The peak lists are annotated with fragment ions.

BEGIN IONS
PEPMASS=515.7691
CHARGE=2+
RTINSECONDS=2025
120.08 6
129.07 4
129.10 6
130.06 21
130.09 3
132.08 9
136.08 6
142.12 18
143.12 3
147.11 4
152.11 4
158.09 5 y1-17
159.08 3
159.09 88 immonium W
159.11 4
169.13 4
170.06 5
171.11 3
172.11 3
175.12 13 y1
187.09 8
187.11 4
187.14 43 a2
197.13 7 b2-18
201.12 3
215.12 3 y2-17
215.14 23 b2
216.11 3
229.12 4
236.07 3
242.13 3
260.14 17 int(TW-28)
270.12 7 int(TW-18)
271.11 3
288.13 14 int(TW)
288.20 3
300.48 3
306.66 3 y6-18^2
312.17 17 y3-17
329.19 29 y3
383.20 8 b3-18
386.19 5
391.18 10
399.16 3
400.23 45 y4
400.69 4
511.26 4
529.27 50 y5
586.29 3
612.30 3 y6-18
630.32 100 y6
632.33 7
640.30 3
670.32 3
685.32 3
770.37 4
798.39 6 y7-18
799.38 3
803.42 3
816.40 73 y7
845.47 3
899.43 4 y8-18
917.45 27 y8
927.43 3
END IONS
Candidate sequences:
#1 ITWTQ[Deamidated]APGR | 0.99
Mods: deamidation on Q5; Elemental formula: C46H71N13O14; Theoretical neutral mass: 1029.5243 Da; Intensity explained: 74%; From protein: Collagen alpha-1(XII) chain (COL12A1, Q99715); Protein positions: 741-749; Neutral mass: 1029.524 Da

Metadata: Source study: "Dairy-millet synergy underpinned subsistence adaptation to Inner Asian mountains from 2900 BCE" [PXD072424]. Sampled organism(s): Homo sapiens. Recorded for this sample: material: dental calculus; extract: EDTA demineralization, FASP tryptic digest. Peptides were generated by digestion with trypsin. Spectra were acquired on Q Exactive HF.